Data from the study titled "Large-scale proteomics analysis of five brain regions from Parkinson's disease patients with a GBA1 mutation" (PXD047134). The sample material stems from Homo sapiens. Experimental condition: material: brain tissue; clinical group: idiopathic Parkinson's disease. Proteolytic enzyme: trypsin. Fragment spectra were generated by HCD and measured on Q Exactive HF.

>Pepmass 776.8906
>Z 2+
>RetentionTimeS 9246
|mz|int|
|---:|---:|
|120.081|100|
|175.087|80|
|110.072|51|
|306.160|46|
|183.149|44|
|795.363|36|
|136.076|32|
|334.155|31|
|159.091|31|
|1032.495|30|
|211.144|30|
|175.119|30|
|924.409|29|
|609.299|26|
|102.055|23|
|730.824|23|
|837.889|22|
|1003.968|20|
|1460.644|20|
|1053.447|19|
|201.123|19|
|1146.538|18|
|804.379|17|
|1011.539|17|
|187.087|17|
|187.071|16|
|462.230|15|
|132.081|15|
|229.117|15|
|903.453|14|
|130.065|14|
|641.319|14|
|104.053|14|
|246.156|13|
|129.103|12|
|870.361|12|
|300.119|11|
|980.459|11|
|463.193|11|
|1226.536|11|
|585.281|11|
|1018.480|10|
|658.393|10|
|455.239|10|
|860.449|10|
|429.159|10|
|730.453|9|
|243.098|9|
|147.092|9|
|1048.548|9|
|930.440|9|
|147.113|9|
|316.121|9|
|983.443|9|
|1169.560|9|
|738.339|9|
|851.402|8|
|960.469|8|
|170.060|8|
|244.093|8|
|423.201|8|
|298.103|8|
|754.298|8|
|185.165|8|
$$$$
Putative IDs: {"(ac)-AEGEITTFTALTEK": 0.90}
PTMs: acetylation on the N-terminus
Precursor error: -0.1 ppm
Organism: Homo sapiens
Measured neutral mass: 1551.767 Da
Order not shown by the fragments: A1-E2, T6-E13
Matched peaks:
- immonium E, 102.055
- immonium F, 120.081
- y1-18, 129.103
- y1, 147.113
- b2, 243.098
- b3, 300.119
- b4, 429.159
- y9, 1011.539
Further peaks fit a co-eluting peptide: AFVHWYVGEGMEEGEFSEAR (3+), giving y1 175.119, y2 246.156, b4 455.239, y4 462.230, y5 609.299, b5 641.319, y6 738.339, y7 795.363, b6 804.379, b7 903.453, y8 924.409, b8 960.469, y9 1053.447, b10 1146.538